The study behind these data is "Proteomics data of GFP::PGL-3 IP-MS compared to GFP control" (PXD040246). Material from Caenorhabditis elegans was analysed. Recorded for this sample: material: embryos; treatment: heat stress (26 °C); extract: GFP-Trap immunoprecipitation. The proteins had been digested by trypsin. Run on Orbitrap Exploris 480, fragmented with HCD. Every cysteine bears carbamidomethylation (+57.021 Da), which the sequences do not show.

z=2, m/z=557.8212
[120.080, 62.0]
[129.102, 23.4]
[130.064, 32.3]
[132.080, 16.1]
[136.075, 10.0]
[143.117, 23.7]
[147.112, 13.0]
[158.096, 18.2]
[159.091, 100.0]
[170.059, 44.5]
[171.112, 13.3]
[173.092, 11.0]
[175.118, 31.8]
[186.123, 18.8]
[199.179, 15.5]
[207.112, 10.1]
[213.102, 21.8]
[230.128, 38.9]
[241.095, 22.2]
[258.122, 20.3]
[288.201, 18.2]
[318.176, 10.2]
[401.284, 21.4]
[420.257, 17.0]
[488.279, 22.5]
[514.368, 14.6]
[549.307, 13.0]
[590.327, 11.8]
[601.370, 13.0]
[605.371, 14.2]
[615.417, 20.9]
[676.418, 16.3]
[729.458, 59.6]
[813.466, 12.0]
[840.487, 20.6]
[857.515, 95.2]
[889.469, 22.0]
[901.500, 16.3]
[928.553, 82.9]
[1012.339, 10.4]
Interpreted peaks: 159.091 -> imm(W); 175.118 -> y1; 230.128 -> a2; 258.122 -> b2; 288.201 -> y2; 401.284 -> y3; 420.257 -> y7-H2O 2+; 514.368 -> y4; 549.307 -> precursor-NH3 2+; 615.417 -> y5; 729.458 -> y6; 840.487 -> y7-NH3; 857.515 -> y7; 928.553 -> y8
Rank 1: WAQNTLLLR, 0.99
PTMs: none
Calculated mass: 1113.6295 Da
Mass error: -1.5 ppm
Backbone bonds with an ion: 8 of 8
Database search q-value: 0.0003
Taxon: Caenorhabditis elegans
Neutral mass: 1113.628 Da
Order not shown by the fragments: none